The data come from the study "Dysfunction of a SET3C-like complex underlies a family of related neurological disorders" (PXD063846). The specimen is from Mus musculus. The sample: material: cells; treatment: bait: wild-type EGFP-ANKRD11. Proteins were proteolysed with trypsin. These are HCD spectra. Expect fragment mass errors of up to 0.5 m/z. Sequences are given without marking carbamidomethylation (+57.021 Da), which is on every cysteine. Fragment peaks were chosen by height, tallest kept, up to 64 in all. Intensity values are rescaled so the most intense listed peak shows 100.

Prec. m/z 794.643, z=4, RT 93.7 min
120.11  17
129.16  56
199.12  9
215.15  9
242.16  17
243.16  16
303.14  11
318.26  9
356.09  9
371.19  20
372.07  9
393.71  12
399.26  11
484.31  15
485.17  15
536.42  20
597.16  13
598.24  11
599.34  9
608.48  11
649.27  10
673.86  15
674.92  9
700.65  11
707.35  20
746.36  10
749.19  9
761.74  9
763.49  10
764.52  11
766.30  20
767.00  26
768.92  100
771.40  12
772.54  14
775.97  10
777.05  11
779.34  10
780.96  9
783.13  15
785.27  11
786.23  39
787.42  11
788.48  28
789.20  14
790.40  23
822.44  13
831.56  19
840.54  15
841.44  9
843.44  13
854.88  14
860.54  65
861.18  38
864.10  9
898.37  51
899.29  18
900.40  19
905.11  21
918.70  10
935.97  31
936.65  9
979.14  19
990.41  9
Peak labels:
| m/z | ion |
|---|---|
| 120.11 | immonium F |
| 242.16 | b2 |
| 371.19 | b3 |
| 393.71 | y6++ |
| 484.31 | b4 |
| 536.42 | y9++ |
| 649.27 | y5 |
| 786.23 | y6 |
| 787.42 | y6 isotope |
| 790.40 | prec-H2O++++ |
| 840.54 | y14++ |
| 860.54 | y23+++ |
| 898.37 | y24+++ |
| 935.97 | y25+++ |
Peptide matches:
#1 IKELISEGADVNVKDFAGW(diox)TALHEACNR, 80%
Measured neutral mass: 3174.543 Da